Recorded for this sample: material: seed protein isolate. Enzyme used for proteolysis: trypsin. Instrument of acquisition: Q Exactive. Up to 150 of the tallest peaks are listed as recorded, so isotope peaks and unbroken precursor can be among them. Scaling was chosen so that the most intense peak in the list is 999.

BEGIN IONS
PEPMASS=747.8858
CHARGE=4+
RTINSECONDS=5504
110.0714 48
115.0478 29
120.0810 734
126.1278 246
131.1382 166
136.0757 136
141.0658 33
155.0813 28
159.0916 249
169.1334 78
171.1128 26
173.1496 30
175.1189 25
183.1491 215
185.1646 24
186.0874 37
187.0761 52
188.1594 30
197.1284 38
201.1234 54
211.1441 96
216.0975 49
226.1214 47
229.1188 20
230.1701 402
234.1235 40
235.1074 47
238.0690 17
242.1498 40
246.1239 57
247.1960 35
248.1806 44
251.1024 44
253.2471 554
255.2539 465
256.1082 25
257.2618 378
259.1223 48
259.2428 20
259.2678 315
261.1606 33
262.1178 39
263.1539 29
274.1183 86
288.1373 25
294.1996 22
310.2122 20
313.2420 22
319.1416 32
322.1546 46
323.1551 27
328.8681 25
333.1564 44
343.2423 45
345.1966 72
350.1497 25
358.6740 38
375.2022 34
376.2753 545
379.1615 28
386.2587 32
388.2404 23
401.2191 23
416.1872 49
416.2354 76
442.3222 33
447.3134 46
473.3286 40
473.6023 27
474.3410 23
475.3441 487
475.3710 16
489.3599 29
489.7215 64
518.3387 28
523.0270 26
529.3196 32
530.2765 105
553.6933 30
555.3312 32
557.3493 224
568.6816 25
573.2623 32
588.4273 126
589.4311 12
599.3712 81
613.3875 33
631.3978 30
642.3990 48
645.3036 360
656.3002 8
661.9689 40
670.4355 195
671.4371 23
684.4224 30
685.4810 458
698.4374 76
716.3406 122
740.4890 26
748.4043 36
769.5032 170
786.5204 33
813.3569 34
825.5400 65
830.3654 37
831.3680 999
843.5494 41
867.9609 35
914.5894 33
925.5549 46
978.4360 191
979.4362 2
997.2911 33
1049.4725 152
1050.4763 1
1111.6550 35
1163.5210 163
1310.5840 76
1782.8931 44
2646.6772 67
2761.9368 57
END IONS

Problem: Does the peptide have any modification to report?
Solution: Yes, it carries a TMT 6/10/11-plex tag on the N-terminus and a TMT 6/10/11-plex tag on K23.

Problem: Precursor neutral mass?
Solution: 2987.514 Da, i.e. (m/z − 1.00728) × 4.

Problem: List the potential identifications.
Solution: (+229.16)-DANDADFANFLSWYSQAGTPIVK(+229.16), almost certain, 99%

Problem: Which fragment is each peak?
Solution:
120.0810,imm(F)
126.1278,tag reporter
131.1382,tag reporter
136.0757,imm(Y)
159.0916,imm(W)
183.1491,internal PI-CO
186.0874,internal AN
201.1234,internal LS
211.1441,internal PI
216.0975,internal SQ
230.1701,intact tag
234.1235,internal NF-CO
246.1239,internal SW-CO
251.1024,internal YS
256.1082,internal SW-H2O
261.1606,internal FL
262.1178,internal NF
274.1183,internal SW
310.2122,internal PIV
322.1546,internal WY-CO
333.1564,internal FAN
343.2423,y4^2+
345.1966,b1
350.1497,internal WY
375.2022,internal NFL
376.2753,y1
379.1615,internal YSQ
388.2404,a2
416.2354,b2
475.3441,y2
530.2765,b3
588.4273,y3
589.4311,y3 13C
645.3036,b4
685.4810,y4
716.3406,b5
769.5032,y5-NH3
786.5204,y5
813.3569,b6-H2O
825.5400,y6-H2O
831.3680,b6
843.5494,y6
914.5894,y7
978.4360,b7
979.4362,b7 13C
1049.4725,b8
1050.4763,b8 13C
1163.5210,b9
1310.5840,b10